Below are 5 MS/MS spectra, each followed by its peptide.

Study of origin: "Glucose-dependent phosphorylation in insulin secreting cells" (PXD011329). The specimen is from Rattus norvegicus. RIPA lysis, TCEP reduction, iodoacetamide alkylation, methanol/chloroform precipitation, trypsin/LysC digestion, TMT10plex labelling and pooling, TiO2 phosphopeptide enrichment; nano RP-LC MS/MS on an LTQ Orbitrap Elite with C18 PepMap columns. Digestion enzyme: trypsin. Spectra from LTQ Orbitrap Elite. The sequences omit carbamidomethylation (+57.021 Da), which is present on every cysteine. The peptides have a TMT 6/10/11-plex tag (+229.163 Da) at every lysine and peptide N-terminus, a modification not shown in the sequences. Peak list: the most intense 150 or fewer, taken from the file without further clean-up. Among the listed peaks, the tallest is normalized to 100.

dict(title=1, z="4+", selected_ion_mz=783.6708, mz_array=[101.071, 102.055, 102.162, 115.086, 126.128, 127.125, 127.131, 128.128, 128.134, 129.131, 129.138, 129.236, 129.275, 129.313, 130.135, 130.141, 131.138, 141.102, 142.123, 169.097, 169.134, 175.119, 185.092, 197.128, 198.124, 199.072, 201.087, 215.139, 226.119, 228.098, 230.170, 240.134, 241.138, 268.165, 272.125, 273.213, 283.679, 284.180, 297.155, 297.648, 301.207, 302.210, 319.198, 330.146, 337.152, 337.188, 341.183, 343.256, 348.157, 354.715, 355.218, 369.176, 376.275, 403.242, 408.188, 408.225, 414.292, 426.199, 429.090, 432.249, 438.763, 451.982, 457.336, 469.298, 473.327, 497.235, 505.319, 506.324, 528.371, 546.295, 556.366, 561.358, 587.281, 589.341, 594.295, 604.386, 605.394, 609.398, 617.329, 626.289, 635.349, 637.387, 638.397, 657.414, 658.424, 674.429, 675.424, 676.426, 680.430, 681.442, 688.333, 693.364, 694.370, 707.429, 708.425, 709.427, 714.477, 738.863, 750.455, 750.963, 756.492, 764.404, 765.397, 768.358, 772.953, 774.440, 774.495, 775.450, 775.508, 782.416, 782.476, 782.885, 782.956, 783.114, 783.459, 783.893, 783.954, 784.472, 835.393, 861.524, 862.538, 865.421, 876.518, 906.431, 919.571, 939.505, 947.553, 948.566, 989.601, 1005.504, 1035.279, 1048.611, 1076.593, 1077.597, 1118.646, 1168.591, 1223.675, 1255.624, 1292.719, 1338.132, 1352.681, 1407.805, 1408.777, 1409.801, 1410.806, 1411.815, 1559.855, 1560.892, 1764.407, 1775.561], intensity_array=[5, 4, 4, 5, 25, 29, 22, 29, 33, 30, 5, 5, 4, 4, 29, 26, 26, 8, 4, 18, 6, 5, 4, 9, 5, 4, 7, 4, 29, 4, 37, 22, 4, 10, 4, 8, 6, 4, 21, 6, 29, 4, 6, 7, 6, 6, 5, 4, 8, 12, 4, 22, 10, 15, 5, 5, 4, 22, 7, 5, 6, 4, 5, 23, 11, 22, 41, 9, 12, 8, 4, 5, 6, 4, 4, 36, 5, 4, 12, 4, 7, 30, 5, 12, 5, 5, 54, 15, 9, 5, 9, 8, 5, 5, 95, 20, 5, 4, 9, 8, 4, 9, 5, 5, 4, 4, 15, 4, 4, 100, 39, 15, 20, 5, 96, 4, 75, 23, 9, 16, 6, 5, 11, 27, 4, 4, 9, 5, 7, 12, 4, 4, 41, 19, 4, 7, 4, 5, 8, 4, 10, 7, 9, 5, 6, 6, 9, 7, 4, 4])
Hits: {"APAPAAPAAEPQAEAPVASSEQSVAVKE": "99%"}
Peak assignments: 101.071 (immonium Q) | 102.055 (immonium E) | 126.128 (tag reporter) | 127.125 (tag reporter) | 127.131 (tag reporter) | 128.128 (tag reporter) | 128.134 (tag reporter) | 129.131 (tag reporter) | 129.138 (tag reporter) | 130.135 (tag reporter) | 130.141 (tag reporter) | 131.138 (tag reporter) | 230.170 (whole tag) | 240.134 (internal-APA) | 241.138 (internal-APA M+1) | 268.165 (internal-APV) | 272.125 (internal-AAE) | 273.213 (a1) | 297.155 (internal-PQA) | 301.207 (b1) | 302.210 (b1 M+1) | 337.188 (internal-PAPA) | 369.176 (internal-PAAE) | 408.225 (internal-PAPAA) | 426.199 (internal-AEPQ) | 469.298 (b3) | 497.235 (internal-PQAEA) | 505.319 (y2) | 506.324 (y2 M+1) | 528.371 (internal-AVK) | 604.386 (y3) | 605.394 (y3 M+1) | 637.387 (b5) | 657.414 (y4-18) | 675.424 (y4) | 676.426 (y4 M+1) | 680.430 (a6) | 708.425 (b6) | 709.427 (b6 M+1) | 774.495 (y5) | 861.524 (y6) | 876.518 (b8) | 947.553 (b9) | 1076.593 (b10) | 1077.597 (b10 M+1) | 1559.855 (y13)

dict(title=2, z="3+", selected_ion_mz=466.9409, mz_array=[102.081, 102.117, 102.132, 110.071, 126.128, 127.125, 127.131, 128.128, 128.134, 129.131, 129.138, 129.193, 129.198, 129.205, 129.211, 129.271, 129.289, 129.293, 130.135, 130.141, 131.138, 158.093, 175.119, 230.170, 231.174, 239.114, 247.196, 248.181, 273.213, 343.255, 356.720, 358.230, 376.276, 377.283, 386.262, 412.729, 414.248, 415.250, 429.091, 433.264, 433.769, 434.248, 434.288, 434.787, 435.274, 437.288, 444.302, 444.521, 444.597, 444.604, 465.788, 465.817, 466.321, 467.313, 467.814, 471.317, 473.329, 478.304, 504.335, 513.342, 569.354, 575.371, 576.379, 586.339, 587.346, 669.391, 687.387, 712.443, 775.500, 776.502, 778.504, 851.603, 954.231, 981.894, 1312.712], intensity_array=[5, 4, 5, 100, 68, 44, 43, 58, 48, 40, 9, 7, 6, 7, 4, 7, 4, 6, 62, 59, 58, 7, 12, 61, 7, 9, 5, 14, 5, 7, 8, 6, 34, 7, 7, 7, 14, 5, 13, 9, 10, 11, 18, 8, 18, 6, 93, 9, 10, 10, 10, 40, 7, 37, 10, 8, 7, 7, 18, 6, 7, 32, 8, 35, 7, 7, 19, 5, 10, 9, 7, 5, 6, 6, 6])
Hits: {"LQDTHAQK": "99%"}
Peak assignments: 110.071 (immonium H) | 126.128 (tag reporter) | 127.125 (tag reporter) | 127.131 (tag reporter) | 128.128 (tag reporter) | 128.134 (tag reporter) | 129.131 (tag reporter) | 129.138 (tag reporter) | 130.135 (tag reporter) | 130.141 (tag reporter) | 131.138 (tag reporter) | 230.170 (whole tag) | 231.174 (whole tag M+1) | 343.255 (b1) | 356.720 (y4^2+) | 376.276 (y1) | 377.283 (y1 M+1) | 412.729 (b5^2+) | 471.317 (b2) | 504.335 (y2) | 575.371 (y3) | 576.379 (y3 M+1) | 586.339 (b3) | 587.346 (b3 M+1) | 687.387 (b4) | 712.443 (y4)

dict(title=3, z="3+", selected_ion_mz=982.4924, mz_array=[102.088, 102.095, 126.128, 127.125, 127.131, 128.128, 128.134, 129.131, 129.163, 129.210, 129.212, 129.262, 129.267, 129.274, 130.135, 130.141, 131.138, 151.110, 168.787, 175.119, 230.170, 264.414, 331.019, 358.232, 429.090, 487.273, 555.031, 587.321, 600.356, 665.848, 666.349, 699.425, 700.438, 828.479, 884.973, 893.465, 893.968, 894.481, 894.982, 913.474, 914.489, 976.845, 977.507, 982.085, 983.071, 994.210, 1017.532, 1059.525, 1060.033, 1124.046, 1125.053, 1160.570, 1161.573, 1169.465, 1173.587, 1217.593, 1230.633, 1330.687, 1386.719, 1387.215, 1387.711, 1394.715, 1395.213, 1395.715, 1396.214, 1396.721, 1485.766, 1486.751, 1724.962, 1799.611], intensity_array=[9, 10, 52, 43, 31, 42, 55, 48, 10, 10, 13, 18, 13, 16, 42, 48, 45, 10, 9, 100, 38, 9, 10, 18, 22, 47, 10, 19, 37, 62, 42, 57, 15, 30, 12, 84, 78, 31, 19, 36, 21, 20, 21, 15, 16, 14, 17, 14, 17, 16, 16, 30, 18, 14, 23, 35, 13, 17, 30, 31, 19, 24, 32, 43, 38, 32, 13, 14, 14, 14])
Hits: {"GAELVEGCDGILGDNFRPTQPLSDR": "90%"}
Peak assignments: 126.128 (tag reporter) | 127.125 (tag reporter) | 127.131 (tag reporter) | 128.128 (tag reporter) | 128.134 (tag reporter) | 129.131 (tag reporter) | 130.135 (tag reporter) | 130.141 (tag reporter) | 131.138 (tag reporter) | 175.119 (y1) | 230.170 (whole tag) | 358.232 (b2) | 487.273 (b3) | 587.321 (y5) | 600.356 (b4) | 665.848 (y11^2+) | 666.349 (y11^2+ M+1) | 699.425 (b5) | 893.465 (y16^2+) | 893.968 (y16^2+ M+1) | 913.474 (y8) | 1330.687 (y11)

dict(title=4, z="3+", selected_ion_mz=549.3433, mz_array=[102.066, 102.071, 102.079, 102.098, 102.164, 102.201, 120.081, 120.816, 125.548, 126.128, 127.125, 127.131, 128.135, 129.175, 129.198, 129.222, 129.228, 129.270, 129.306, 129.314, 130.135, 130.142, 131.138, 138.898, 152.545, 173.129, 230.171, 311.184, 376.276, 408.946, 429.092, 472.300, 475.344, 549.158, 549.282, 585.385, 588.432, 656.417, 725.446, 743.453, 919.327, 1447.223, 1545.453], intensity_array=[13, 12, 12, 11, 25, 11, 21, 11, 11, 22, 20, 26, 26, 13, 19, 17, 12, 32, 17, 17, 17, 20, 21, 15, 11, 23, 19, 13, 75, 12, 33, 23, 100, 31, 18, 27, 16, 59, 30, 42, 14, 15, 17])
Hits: {"ELLASIDSLVK": "99%"}
Peak assignments: 126.128 (tag reporter) | 127.125 (tag reporter) | 127.131 (tag reporter) | 128.135 (tag reporter) | 130.135 (tag reporter) | 130.142 (tag reporter) | 131.138 (tag reporter) | 230.171 (whole tag) | 376.276 (y1) | 472.300 (b2) | 475.344 (y2) | 585.385 (b3) | 588.432 (y3) | 656.417 (b4) | 725.446 (b5-18) | 743.453 (b5)

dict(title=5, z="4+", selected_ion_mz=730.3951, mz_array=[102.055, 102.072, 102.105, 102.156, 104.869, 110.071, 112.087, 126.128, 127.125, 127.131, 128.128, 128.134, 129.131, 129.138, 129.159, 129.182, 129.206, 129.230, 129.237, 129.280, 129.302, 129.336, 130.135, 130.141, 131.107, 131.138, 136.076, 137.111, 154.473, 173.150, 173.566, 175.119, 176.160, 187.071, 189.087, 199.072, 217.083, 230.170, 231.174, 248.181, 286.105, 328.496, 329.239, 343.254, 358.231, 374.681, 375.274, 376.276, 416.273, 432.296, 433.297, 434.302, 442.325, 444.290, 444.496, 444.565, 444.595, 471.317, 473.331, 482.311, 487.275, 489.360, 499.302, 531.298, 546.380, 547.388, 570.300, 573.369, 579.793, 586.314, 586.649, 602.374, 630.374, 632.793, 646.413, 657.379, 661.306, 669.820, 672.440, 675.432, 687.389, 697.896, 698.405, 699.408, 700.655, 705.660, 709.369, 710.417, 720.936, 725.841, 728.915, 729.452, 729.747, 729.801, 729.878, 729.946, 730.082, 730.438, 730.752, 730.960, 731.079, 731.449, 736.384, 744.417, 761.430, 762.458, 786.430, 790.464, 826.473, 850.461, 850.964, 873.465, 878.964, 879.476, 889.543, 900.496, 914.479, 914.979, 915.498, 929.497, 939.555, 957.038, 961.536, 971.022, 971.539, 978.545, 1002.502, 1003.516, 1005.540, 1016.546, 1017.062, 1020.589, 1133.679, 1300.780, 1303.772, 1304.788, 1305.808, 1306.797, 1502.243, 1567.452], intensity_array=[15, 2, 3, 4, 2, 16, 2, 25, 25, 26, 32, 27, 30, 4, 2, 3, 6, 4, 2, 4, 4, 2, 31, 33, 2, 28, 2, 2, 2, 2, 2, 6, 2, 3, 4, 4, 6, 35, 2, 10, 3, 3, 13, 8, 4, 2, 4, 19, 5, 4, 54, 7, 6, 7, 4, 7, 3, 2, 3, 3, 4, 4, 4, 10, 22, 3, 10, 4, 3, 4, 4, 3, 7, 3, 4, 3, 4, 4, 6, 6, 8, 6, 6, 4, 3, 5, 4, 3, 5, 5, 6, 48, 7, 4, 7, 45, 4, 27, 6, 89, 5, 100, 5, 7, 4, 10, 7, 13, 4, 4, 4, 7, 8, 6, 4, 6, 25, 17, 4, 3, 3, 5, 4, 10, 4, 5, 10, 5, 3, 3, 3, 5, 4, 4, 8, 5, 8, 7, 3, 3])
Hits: {"SVDVGGEEPKDQGAISESELGK": "99%"}
Peak assignments: 102.055 (immonium E) | 126.128 (tag reporter) | 127.125 (tag reporter) | 127.131 (tag reporter) | 128.128 (tag reporter) | 128.134 (tag reporter) | 129.131 (tag reporter) | 129.138 (tag reporter) | 130.135 (tag reporter) | 130.141 (tag reporter) | 131.138 (tag reporter) | 230.170 (whole tag) | 231.174 (whole tag M+1) | 376.276 (y1) | 416.273 (b2) | 433.297 (y2) | 434.302 (y2 M+1) | 531.298 (b3) | 546.380 (y3) | 547.388 (y3 M+1) | 602.374 (a4) | 630.374 (b4) | 675.432 (y4) | 687.389 (b5) | 698.405 (internal-PKDQ) | 699.408 (internal-PKDQ M+1) | 744.417 (b6) | 762.458 (y5) | 786.430 (b11^2+) | 850.461 (b12^2+) | 850.964 (b12^2+ M+1) | 873.465 (b7) | 878.964 (b13^2+) | 914.479 (b14^2+) | 914.979 (b14^2+ M+1) | 971.022 (b15^2+) | 978.545 (y7) | 1002.502 (b8) | 1005.540 (b16-18^2+)